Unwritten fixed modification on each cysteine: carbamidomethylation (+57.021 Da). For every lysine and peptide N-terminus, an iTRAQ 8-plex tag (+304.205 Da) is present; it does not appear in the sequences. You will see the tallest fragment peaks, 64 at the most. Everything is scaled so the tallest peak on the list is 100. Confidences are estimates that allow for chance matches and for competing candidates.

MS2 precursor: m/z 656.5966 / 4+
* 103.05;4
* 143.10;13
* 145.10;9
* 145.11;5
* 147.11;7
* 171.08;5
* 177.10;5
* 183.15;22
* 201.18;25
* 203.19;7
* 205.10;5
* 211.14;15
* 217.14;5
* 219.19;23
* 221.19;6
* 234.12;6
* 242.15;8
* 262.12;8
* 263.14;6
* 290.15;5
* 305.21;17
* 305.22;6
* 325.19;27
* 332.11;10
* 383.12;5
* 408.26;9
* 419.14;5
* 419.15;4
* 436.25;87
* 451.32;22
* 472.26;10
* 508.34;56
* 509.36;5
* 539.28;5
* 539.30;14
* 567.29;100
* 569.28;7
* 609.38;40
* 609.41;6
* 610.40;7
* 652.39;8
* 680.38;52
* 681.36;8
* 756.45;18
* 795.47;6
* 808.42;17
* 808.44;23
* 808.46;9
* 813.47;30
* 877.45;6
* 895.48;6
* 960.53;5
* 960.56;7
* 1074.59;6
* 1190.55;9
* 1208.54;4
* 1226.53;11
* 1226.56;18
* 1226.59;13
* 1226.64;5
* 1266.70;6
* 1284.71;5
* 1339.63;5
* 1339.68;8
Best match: MMLQSTDDLPLNFGFTGK
Estimated confidence: 0.99
Modified residues: only the fixed ones; Mass error: -2.8 ppm; Matched intensity: 70%; Backbone bonds with an ion: 14 of 17; Neutral mass: 2622.357 Da; Residues the ladder does not order: T6-D8, P10-L11
Interpreted peaks:
  451.32 y1
  508.34 y2
  609.38 y3
  756.45 y4
  813.47 y5
  960.56 y6
  1074.59 y7
  1284.71 y9
  436.25 b1
  567.29 b2
  680.38 b3
  808.44 b4
  895.48 b5
  1226.56 b8
  1339.63 b9
  795.47 y5-18
  472.26 y6-17(2+)
  1266.70 y9-18
  877.45 b5-18
  1208.54 b8-18
  408.26 a1
  539.30 a2
  652.39 a3
  177.10 int FG-28
  183.15 int LP-28
  205.10 int FG
  211.14 int LP
  234.12 int NF-28
  242.15 int LQ
  262.12 int NF
  325.19 int PLN
  332.11 int TDD

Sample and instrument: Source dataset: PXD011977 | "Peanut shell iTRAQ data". In terms of species, the sample is from Arachis hypogaea. Recorded for this sample: run type: fraction series; material: shell; extract: high-pH reversed-phase peptide fraction; itraq channels: mixed treatment conditions. Enzyme: trypsin. Acquired on TripleTOF 5600.